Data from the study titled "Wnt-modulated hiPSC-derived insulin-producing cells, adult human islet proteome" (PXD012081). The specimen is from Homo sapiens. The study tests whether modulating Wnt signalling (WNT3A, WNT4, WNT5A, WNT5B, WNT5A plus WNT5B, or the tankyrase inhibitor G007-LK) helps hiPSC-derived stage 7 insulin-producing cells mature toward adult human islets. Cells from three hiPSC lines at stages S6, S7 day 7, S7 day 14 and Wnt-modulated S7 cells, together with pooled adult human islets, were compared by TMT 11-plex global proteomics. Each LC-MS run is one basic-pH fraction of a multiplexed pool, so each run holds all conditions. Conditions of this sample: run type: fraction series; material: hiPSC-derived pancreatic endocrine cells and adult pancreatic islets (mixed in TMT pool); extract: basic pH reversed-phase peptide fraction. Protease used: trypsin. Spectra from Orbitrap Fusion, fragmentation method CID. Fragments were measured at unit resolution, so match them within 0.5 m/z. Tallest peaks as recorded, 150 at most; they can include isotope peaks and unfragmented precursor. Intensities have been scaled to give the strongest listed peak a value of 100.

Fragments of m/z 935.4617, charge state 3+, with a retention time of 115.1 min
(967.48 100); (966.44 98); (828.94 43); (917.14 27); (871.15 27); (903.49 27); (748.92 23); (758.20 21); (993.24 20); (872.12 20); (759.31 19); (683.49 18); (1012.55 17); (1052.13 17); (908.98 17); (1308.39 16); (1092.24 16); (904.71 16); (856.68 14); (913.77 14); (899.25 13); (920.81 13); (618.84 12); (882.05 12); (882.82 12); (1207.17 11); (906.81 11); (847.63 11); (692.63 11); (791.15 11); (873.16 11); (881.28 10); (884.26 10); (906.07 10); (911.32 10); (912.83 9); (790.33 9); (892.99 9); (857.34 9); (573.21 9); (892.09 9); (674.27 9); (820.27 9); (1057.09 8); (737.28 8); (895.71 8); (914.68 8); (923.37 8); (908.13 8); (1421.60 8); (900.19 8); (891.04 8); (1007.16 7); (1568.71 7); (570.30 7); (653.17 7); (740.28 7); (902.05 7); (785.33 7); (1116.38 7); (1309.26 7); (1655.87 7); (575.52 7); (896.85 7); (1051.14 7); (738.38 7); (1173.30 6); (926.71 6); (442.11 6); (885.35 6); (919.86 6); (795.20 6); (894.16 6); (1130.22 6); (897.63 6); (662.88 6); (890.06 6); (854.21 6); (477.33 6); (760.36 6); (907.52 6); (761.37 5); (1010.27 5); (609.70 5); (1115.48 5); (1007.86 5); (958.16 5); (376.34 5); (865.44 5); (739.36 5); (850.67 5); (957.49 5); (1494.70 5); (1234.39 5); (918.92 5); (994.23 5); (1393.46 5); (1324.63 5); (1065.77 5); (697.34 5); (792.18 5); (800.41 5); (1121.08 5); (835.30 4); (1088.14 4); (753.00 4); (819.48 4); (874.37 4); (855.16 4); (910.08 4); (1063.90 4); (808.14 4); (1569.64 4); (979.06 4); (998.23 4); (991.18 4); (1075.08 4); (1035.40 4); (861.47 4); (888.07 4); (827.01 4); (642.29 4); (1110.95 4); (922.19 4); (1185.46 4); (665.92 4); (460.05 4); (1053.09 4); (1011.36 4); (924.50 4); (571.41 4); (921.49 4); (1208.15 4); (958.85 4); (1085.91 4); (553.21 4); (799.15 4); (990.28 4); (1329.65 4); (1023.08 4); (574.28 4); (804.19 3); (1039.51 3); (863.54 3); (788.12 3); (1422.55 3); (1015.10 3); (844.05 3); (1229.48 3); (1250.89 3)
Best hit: (tmt)-GAQSTPIQHSFLTDVSDVQEMER (0.99)
Modifications: a TMT 6/10/11-plex tag on the N-terminus; Molecular formula: C116[13C]4H191N32[15N]O42S; Error: -0.6 ppm; Cleavages seen: 12 of 22; Species: Homo sapiens; Measured neutral mass: 2803.363 Da; Residues the ladder does not order: G1-S4, P6-I7, H9-S10, V18-R23
Assigned peaks:
748.92: b12++
993.24: y8
683.49: b11-H2O++
1012.55: b8
1308.39: y11
1092.24: y9
856.68: b14++
618.84: b10++
1207.17: y10
906.81: b15++
692.63: b11++
791.15: y6
884.26: b7
906.07: y7
790.33: b13-H2O++
573.21: b4
674.27: b5
1057.09: b18++ or y18-H2O++
1421.60: y12
1568.71: y13
1309.26: y11 13C
885.35: b7 13C
994.23: y8 13C
792.18: y6 13C
1569.64: y13 13C
1208.15: y10 13C
574.28: b4 13C
1422.55: y12 13C